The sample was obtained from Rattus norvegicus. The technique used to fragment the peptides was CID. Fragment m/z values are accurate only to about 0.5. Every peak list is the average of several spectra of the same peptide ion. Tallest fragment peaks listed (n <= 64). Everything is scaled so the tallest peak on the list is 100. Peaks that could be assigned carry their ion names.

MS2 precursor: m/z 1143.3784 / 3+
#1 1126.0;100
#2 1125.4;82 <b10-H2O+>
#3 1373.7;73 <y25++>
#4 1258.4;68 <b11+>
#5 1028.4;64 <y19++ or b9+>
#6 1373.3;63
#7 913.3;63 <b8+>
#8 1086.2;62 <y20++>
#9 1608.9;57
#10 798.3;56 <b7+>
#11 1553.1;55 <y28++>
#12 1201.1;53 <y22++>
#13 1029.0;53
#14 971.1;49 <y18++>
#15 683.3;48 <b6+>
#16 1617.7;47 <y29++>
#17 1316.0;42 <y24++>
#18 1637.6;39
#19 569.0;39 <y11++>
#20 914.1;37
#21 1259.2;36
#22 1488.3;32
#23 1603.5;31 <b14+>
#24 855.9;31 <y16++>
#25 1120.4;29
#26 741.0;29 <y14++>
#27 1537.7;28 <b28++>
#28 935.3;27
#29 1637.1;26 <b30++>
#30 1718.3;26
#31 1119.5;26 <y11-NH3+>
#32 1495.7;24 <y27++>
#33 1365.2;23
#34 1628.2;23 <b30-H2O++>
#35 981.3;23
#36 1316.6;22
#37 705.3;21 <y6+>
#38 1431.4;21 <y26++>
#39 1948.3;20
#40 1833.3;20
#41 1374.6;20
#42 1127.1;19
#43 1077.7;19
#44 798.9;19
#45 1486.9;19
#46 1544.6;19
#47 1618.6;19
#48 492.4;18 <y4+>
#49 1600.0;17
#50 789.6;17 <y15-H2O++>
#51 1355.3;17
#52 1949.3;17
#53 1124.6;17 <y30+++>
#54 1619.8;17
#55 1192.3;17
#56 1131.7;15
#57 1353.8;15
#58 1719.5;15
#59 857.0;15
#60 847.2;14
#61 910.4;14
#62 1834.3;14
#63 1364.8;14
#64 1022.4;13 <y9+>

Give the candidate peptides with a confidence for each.
GHEDEDDDDDDDDDDDDDNDGGSTENVHQAH
Confidence in the match: 0.99

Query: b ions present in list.
b6, b7, b8, b11, b14, b28 and b30.

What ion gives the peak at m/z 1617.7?
The peak at m/z 1617.7 is y29++: the last 29 residues (EDEDDDDDDDDDDDDDNDGGSTENVHQAH), charge 2+.

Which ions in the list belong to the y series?
y4, y6, y9, y11, y14, y16, y18, y20, y22, y24, y25, y26, y27, y28, y29 and y30.